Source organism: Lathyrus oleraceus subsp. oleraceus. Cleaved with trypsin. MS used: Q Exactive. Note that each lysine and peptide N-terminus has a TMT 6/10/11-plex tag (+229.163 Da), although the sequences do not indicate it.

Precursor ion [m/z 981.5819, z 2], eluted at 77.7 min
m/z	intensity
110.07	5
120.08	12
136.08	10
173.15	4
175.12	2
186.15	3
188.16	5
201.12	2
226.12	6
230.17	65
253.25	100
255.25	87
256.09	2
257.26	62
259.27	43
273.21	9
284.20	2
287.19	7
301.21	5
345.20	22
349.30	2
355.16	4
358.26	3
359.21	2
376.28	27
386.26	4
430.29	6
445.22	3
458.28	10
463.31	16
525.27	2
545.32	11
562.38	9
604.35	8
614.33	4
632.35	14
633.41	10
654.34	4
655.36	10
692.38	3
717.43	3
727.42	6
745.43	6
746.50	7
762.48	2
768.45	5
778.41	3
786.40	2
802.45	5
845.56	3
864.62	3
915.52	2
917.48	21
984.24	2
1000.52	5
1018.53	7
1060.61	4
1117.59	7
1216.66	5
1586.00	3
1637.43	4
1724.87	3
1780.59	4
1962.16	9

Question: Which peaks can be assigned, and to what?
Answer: [(376.28, "y1 +K"), (463.31, "y2 +S"), (562.38, "y3 +V"), (633.41, "y4 +A"), (746.50, "y5 +I"), (845.56, "y6 +V"), (345.20, "b1 +D"), (458.28, "b2 +L"), (545.32, "b3 +S"), (632.35, "b4 +S"), (745.43, "b5 +I"), (802.45, "b6 +G"), (917.48, "b7 +D"), (1018.53, "b8 +T"), (1117.59, "b9 +V"), (1216.66, "b10 +V"), (358.26, "y1-H2O"), (614.33, "b4-H2O"), (727.42, "b5-H2O"), (1000.52, "b8-H2O"), (430.29, "a2"), (604.35, "a4"), (717.43, "a5"), (1962.16, "parent"), (284.20, "int VIA"), (230.17, "cleaved tag")]

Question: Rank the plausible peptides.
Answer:
* DLSSIGDTVVIAVSK (very strong, 99%)

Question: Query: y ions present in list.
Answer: y1, y2, y3, y4, y5 and y6.

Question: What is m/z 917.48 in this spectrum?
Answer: The signal at m/z 917.48 is annotated b7: the first 7 residues (DLSSIGD), charge 1+.

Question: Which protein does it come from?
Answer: Proliferating cell nuclear antigen (PCNA, O82134, Pisum sativum), residues 150 to 164.